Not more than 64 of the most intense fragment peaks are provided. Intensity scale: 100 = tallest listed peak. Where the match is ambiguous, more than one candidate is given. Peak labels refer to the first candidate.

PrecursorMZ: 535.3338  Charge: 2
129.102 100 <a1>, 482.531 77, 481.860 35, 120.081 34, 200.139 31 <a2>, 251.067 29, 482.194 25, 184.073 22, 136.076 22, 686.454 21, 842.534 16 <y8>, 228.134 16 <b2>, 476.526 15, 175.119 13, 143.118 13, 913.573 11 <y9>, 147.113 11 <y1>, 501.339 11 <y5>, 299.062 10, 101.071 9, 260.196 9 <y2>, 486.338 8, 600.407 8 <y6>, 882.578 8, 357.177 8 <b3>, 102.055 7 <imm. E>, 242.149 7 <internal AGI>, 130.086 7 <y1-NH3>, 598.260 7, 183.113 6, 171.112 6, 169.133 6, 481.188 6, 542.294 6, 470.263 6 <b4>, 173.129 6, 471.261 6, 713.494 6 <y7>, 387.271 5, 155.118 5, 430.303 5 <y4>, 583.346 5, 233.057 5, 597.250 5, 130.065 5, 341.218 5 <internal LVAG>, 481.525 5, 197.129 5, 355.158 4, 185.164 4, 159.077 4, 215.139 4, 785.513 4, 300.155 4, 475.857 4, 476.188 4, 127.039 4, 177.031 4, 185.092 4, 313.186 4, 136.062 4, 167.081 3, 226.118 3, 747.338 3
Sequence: (+57.02)-VAELVAGILK (good, 85%)
Mods: carbamidomethylation on the N-terminus
Monoisotopic mass: 1068.6543 Da
Explained intensity: 35%
Cleavages seen: 8 of 9
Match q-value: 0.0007
Protein: DJ-1/PfpI domain-containing protein (D9Q98_009640, A0A9D4YSL4)
Protein positions: 219-228
Organism: Chlorella vulgaris

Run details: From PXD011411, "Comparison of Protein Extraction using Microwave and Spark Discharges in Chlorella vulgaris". The sample derives from Chlorella vulgaris. The sample: material: whole cells; treatment: spark discharge; extract: pellet; time: directly processed. Proteins were proteolysed with trypsin. MS/MS on Q Exactive, fragmentation by HCD.